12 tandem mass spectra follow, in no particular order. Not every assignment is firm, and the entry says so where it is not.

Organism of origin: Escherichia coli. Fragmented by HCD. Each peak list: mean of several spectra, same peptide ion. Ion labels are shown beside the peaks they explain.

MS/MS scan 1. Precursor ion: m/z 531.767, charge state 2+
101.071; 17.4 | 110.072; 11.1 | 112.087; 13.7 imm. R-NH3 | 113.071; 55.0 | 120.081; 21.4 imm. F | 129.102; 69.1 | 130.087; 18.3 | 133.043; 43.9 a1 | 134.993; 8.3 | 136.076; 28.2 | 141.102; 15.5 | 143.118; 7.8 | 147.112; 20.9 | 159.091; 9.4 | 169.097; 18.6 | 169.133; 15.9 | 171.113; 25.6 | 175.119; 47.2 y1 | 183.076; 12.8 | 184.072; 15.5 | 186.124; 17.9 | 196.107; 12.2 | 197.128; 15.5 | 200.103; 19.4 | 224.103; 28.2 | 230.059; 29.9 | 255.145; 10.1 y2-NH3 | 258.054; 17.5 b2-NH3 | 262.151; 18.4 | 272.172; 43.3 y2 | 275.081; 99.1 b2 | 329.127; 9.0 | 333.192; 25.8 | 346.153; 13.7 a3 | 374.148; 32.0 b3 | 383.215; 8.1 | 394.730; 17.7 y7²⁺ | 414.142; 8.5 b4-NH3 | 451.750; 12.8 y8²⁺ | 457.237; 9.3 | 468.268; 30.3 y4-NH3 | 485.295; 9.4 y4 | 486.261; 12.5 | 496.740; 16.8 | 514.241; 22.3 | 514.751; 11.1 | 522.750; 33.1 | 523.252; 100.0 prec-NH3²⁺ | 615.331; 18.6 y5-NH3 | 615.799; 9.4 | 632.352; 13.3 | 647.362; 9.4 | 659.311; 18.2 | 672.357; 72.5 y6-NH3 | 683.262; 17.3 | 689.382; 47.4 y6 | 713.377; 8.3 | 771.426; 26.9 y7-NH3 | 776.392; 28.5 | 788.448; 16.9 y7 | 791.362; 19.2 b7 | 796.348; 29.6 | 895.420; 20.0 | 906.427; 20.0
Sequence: C[Carbamidomethyl]NVGFGRPR
Chance of being right: 99%
Explained intensity: 47% | Backbone bonds with an ion: 6 of 8

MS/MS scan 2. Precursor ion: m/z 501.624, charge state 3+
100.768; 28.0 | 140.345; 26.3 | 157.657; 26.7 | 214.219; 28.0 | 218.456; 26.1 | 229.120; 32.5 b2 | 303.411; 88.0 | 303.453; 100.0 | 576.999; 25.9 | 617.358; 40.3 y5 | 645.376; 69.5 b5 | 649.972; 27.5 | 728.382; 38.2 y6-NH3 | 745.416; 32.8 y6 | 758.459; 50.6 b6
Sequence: DLRFLLQEVLEK
Chance of being right: 90%
Explained intensity: 41% | Backbone bonds with an ion: 4 of 11

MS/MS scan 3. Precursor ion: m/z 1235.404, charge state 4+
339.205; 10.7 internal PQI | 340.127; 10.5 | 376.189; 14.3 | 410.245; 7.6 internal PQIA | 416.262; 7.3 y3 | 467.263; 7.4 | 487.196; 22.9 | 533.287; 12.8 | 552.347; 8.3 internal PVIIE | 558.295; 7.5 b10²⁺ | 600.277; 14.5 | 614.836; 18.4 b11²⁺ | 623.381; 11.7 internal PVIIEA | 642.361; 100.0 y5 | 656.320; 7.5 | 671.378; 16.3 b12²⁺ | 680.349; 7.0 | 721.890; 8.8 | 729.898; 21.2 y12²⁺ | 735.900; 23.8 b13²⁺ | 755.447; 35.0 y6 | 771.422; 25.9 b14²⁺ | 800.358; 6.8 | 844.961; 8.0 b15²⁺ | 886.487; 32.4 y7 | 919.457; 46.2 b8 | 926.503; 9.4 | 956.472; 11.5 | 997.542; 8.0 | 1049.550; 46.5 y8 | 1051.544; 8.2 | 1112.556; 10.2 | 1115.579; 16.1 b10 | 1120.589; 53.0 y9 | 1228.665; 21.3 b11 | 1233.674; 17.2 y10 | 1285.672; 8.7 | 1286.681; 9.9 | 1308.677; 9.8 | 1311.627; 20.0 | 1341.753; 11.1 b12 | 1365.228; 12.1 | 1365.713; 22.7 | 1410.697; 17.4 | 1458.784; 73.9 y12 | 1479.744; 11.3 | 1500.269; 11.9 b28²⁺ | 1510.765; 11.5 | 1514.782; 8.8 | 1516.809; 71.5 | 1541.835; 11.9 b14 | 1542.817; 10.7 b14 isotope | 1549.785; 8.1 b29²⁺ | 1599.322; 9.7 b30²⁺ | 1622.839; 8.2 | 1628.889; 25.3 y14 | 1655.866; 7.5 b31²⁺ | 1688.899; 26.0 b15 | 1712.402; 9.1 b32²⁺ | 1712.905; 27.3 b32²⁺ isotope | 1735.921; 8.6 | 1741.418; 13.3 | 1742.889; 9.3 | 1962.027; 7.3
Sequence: AQAEKYEVPVIIEAFPETLAGEKGQNADVVLLGPQIAYMLPEIQR
Chance of being right: 90%
Explained intensity: 65% | Backbone bonds with an ion: 20 of 44

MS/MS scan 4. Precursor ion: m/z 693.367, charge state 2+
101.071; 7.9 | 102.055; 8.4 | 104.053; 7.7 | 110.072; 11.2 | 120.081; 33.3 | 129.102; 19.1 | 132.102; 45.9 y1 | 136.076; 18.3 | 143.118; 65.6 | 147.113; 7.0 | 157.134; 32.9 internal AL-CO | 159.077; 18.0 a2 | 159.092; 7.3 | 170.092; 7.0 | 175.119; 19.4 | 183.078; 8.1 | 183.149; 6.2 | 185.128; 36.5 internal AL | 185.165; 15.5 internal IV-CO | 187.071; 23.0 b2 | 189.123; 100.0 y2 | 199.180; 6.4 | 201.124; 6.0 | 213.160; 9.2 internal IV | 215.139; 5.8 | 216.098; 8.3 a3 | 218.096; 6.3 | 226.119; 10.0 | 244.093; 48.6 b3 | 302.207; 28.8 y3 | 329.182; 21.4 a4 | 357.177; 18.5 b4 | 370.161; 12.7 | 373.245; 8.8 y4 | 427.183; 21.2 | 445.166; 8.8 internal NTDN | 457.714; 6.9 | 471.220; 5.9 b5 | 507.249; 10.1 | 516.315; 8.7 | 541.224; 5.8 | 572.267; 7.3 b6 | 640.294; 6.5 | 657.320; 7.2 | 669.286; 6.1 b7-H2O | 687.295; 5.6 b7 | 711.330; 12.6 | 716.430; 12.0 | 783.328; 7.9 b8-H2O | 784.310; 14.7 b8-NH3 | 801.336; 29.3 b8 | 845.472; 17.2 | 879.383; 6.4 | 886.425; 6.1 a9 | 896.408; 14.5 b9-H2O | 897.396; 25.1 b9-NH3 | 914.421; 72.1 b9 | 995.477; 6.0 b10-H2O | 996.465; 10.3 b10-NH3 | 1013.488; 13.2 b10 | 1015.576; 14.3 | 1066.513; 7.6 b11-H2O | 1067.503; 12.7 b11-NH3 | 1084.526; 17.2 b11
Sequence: DAGINTDNIVALGL
Chance of being right: 99%
Explained intensity: 63% | Backbone bonds with an ion: 12 of 13

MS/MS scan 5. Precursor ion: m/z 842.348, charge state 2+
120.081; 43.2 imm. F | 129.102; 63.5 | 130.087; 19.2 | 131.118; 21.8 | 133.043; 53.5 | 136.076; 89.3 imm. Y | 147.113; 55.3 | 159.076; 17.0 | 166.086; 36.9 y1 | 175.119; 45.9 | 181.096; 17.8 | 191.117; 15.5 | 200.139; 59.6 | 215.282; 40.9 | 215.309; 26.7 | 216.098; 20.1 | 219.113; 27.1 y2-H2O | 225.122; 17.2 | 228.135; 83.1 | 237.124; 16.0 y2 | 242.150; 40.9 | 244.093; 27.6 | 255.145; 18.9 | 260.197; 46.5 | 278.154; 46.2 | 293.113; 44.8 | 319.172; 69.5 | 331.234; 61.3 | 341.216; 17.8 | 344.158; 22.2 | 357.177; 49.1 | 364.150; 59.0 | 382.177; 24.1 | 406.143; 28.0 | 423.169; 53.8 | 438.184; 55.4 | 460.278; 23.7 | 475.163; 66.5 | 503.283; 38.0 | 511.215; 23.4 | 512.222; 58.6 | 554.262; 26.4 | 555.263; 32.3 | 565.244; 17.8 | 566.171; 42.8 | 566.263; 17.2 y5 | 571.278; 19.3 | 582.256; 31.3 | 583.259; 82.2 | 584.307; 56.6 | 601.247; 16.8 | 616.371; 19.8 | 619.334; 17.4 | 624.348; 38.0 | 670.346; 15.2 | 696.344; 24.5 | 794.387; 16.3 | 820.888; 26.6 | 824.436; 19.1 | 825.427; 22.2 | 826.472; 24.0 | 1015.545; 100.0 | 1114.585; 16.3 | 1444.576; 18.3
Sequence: DGSITHYDDNNQSAF
Chance of being right: 60%

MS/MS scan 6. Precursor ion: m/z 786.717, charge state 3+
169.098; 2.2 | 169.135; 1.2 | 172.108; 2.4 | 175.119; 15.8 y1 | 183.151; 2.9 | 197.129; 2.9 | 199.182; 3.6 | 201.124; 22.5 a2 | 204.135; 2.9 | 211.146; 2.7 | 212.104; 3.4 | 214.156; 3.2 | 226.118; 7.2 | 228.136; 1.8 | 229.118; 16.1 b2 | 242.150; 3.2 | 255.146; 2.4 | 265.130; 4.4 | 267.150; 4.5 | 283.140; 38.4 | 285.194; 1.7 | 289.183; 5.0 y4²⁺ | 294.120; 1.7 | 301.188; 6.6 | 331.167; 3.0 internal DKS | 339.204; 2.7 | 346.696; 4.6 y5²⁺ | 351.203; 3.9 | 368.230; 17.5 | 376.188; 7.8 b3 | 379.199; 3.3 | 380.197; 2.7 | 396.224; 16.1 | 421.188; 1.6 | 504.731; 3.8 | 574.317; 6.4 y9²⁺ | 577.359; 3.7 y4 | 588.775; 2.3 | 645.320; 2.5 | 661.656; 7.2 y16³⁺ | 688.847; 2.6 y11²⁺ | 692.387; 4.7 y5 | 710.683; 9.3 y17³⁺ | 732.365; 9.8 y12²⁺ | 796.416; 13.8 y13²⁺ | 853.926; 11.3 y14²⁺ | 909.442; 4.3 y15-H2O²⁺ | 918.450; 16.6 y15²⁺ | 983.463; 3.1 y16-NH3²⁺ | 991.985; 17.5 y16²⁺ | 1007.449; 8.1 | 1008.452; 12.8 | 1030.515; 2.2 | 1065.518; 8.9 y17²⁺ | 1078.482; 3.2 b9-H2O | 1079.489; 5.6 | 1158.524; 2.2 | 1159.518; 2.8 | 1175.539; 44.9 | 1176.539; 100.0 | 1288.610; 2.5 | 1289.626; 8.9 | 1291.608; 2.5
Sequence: DLFFEDKSNDVIQDDVFRR
Chance of being right: 99%
Explained intensity: 36% | Backbone bonds with an ion: 11 of 18

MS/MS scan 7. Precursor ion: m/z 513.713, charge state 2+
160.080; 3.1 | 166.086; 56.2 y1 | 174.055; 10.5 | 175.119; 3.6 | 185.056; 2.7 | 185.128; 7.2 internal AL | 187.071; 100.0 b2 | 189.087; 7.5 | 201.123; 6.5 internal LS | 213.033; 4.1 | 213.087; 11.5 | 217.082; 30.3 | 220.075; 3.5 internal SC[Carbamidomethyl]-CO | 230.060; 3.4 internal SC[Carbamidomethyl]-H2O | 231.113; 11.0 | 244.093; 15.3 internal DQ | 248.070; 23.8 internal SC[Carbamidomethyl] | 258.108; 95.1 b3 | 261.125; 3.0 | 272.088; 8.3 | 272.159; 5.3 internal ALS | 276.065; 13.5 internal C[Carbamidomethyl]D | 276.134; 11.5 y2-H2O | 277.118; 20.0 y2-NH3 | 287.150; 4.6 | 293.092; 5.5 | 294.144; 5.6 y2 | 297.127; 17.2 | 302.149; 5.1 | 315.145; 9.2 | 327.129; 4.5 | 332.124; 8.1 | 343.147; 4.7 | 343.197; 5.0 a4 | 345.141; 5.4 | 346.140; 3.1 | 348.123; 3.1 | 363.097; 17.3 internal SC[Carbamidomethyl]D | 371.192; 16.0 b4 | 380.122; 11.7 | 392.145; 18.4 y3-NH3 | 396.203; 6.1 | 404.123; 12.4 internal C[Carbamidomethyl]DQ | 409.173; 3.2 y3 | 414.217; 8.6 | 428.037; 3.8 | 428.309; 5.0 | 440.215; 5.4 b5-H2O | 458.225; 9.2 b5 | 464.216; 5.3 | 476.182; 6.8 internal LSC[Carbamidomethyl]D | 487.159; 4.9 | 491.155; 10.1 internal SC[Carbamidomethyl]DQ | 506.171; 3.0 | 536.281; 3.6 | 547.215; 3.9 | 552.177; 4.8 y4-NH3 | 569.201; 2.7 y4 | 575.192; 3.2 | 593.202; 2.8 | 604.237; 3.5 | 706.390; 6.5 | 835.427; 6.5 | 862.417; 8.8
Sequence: DAALSC[Carbamidomethyl]DQF
Chance of being right: 99%
Explained intensity: 65% | Backbone bonds with an ion: 7 of 8

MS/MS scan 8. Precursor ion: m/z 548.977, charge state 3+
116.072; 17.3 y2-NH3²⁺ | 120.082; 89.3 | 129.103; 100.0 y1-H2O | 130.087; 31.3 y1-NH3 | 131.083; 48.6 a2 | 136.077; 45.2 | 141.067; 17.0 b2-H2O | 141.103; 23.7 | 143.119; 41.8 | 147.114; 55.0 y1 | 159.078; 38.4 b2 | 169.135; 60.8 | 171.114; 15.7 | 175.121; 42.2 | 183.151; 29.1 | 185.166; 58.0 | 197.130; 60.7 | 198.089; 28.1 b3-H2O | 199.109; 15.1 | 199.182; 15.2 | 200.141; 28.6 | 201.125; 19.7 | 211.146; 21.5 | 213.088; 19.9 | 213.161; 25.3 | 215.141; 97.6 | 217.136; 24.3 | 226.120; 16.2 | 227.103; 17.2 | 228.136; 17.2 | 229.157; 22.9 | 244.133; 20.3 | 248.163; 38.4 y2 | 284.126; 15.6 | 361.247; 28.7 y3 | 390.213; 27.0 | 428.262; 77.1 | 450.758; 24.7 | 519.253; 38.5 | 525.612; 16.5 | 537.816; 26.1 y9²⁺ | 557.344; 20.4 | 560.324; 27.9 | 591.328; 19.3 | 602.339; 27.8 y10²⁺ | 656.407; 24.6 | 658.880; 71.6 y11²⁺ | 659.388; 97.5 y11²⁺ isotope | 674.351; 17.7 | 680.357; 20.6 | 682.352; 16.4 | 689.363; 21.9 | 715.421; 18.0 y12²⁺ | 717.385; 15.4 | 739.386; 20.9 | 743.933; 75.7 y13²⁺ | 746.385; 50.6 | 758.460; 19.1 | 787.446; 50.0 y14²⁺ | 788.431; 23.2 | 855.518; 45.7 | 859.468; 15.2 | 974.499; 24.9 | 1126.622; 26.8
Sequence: ASGLLELRTDIDLTK
Chance of being right: 99%
Explained intensity: 35% | Backbone bonds with an ion: 9 of 14

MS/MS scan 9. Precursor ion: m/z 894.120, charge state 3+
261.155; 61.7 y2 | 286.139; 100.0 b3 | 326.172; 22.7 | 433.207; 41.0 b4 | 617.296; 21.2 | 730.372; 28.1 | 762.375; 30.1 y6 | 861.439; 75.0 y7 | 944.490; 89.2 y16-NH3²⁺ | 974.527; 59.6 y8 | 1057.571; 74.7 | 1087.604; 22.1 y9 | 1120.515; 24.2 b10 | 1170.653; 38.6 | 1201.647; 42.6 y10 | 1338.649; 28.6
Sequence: DGIFVEDKESPYVNLIVTREDNK
Chance of being right: 90%
Explained intensity: 72% | Backbone bonds with an ion: 9 of 22

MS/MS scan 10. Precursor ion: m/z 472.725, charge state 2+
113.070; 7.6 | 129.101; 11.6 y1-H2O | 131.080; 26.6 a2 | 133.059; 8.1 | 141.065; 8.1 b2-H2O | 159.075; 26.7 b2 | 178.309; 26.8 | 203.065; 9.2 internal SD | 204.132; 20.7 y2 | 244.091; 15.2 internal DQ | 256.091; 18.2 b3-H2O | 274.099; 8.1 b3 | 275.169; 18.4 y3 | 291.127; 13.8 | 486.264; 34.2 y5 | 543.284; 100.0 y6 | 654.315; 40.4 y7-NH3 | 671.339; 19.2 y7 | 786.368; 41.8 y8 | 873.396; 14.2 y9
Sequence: ASDQGPNAGK
Chance of being right: 99%
Explained intensity: 88% | Backbone bonds with an ion: 7 of 9

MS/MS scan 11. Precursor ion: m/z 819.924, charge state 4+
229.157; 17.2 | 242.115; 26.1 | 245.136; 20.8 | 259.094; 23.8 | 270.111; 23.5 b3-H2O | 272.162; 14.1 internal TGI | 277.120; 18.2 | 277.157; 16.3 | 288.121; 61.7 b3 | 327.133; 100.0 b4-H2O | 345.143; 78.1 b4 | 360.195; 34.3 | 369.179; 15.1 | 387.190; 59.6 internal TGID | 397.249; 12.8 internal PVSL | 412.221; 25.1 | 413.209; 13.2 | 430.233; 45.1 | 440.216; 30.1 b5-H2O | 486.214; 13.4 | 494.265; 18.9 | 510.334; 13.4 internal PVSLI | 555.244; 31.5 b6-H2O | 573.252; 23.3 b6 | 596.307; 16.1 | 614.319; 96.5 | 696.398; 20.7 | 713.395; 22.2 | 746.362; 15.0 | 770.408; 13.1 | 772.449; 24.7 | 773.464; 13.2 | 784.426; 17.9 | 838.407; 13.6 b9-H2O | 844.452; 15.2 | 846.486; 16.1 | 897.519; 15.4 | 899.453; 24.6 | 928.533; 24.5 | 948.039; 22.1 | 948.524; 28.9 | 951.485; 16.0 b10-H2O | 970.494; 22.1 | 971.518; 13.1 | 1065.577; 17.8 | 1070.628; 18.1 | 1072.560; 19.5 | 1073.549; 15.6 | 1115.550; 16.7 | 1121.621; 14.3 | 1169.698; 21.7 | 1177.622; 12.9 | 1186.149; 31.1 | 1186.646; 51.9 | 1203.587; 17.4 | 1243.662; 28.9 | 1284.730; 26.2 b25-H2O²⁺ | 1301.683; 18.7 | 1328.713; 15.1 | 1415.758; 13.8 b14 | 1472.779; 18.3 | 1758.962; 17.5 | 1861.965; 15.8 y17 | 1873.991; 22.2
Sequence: DATGIDPVSLIAFDKVVMTADAVKQVEEMLA
Chance of being right: 60%

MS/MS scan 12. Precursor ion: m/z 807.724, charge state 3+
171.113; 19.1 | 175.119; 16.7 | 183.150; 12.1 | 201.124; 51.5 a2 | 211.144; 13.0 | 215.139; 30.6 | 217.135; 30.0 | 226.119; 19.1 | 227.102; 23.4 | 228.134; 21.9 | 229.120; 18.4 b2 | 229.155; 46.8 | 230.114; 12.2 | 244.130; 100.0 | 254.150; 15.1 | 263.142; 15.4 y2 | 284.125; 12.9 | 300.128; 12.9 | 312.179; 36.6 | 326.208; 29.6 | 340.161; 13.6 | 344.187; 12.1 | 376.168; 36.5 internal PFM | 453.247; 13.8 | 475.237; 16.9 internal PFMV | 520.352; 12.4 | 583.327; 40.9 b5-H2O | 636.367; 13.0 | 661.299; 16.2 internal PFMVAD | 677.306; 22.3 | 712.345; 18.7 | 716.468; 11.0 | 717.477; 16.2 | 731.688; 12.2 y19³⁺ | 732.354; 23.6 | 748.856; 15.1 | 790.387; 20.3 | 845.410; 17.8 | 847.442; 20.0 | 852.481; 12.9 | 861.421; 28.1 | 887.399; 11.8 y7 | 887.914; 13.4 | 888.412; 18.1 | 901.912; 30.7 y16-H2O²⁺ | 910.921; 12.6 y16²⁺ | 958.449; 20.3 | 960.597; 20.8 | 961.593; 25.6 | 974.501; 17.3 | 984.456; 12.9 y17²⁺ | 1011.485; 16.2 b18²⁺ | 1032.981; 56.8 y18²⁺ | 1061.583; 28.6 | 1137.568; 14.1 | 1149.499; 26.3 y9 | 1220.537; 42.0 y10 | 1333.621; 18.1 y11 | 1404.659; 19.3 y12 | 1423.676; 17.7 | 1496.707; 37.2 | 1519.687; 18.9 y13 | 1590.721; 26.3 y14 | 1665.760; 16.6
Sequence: DIKPFMVADALADFSRDEHLM
Chance of being right: 99%
Explained intensity: 34% | Backbone bonds with an ion: 13 of 20